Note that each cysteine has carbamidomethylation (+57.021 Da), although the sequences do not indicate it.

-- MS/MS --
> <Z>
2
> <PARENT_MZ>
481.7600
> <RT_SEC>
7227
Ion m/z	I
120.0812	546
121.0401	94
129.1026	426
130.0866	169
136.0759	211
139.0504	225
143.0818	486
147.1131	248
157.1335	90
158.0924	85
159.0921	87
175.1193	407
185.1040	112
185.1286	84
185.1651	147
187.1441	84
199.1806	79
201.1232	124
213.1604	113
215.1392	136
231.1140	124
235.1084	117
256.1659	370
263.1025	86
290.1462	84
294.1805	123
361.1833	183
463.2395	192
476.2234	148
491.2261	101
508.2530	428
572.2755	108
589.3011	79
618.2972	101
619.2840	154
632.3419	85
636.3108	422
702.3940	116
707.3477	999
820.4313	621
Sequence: [Carbamyl]-VLAQFGER
Confidence in the match: 90%
Also possible: none in contention
Precursor error: +7.6 ppm | Matched intensity: 59% | From protein: Nischarin (NISCH, Q9Y2I1) | Taxon: Homo sapiens | Residues whose order the peaks leave open: G6-E7
Peak assignments: 175.1193 = y1 | 361.1833 = y3 | 508.2530 = y4 | 636.3108 = y5 | 707.3477 = y6 | 820.4313 = y7 | 143.0818 = b1 | 256.1659 = b2 | 158.0924 = y1-NH3 | 491.2261 = y4-NH3 | 618.2972 = y5-H2O | 619.2840 = y5-NH3 | 157.1335 = int LA-CO | 185.1286 = int LA | 120.0812 = imm F

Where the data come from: The sample was sourced from Homo sapiens. The sample: run type: fraction series; strain: HEK293; material: cells; dose: 250 µg peptide; fraction: 02. Proteolysis was carried out with trypsin. Ion dissociation was performed by HCD.